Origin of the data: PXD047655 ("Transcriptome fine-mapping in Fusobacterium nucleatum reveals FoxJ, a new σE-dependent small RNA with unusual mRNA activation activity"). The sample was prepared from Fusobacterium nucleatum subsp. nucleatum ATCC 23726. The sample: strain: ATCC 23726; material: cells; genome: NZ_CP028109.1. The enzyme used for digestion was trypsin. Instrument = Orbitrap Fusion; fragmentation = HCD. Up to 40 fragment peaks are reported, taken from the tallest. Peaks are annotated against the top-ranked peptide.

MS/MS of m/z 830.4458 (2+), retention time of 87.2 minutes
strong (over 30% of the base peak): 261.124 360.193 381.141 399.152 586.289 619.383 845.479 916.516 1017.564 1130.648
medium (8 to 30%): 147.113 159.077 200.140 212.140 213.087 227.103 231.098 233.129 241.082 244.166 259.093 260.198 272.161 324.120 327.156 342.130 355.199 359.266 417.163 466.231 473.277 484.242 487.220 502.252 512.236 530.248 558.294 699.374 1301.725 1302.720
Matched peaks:
- 619.383: y5
- 845.479: y7
- 360.193: internal PYV
- 399.152: b4-H2O
- 1017.564: y9
- 1130.648: y10
- 261.124: internal PY
- 916.516: y8
- 586.289: internal PEPYV
- 227.103: internal PE
- 259.093: b2
- 487.220: internal PEPY
- 473.277: internal PYVI
- 231.098: a2
- 699.374: internal PEPYVI
- 260.198: y2
- 342.130: b3-H2O
- 272.161: internal TGI
- 502.252: a5
- 417.163: b4
- 147.113: y1
- 241.082: b2-H2O
- 359.266: y3
- 512.236: b5-H2O
- 233.129: internal PY-CO
- 159.077: internal TG
- 530.248: b5
Suggested sequence: EETGILTAPEPYVIK (prob. 0.99)
PTMs: none; Elemental formula: C76H122N16O25; Calculated monoisotopic mass: 1658.8767 Da; Precursor mass error: +0.2 ppm; Share of listed intensity explained: 80%; Cleavages seen: 10 of 14; Taxon: Fusobacterium nucleatum